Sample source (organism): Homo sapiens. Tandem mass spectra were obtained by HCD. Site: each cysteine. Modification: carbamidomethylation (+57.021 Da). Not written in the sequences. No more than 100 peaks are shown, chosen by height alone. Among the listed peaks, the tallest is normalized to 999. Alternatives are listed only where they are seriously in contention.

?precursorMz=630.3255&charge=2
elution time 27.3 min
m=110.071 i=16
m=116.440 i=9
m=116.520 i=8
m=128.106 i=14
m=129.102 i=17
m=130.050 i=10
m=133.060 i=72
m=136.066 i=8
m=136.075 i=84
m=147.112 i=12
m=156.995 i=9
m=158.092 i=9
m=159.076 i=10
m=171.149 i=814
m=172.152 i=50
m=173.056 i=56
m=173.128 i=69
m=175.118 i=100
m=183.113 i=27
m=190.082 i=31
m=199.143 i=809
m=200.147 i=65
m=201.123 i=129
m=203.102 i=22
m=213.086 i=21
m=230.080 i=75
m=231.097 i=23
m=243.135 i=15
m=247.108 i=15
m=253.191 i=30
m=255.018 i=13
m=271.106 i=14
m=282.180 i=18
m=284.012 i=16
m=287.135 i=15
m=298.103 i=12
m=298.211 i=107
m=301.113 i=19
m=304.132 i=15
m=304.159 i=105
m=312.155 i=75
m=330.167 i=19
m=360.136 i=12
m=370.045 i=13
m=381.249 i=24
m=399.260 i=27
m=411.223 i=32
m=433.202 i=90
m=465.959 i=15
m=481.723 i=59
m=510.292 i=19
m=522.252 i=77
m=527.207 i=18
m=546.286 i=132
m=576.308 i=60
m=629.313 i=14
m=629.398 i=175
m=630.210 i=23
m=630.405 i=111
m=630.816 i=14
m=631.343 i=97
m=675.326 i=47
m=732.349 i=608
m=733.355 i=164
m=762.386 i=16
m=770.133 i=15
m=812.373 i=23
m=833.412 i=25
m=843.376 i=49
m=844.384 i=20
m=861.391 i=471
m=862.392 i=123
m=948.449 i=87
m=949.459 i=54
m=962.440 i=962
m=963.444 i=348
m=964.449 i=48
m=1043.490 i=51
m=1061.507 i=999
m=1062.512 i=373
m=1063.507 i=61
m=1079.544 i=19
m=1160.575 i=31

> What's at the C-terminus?
Arginine, symbol R.

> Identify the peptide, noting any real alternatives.
VVVTEGELEER (99%)

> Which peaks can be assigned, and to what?
y1-NH3 (158.092), a2 (171.149), a2 isotope (172.152), int(VT-CO) (173.128), y1 (175.118), int(VT-H2O) (183.113), b2 (199.143), b2 isotope (200.147), int(VT) (201.123), int(TE-CO) (203.102), int(TE-H2O) (213.086), int(TE) (231.097), int(EL) (243.135), y2-NH3 (287.135), b3 (298.211), y2 (304.159), int(VTE-H2O) (312.155), int(VTE) (330.167), b4-H2O (381.249), b4 (399.260), y3 (433.202), y8++ (481.723), b5-H2O (510.292), y9-H2O++ (522.252), y4 (546.286), y5 (675.326), y6 (732.349), y6 isotope (733.355), y7-H2O (843.376), y7-H2O isotope (844.384), y7 (861.391), y7 isotope (862.392), y8 (962.440), y8 isotope (963.444), y8 2nd isotope (964.449), y9-H2O (1043.490), y9 (1061.507), y9 isotope (1062.512), y9 2nd isotope (1063.507), y10 (1160.575)

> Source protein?
GA-binding protein subunit beta-2 (GABPB2, Q8TAK5), residues 414 to 424.

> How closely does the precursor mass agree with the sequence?
Calculation gives m/z 630.3275, hence an error of -3.2 ppm.

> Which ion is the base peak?
m/z 1061.507 is assigned as y9, that is, the last 9 residues (VTEGELEER), charge 1+.

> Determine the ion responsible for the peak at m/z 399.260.
m/z 399.260 represents b4, namely the first 4 residues (VVVT), charge 1+.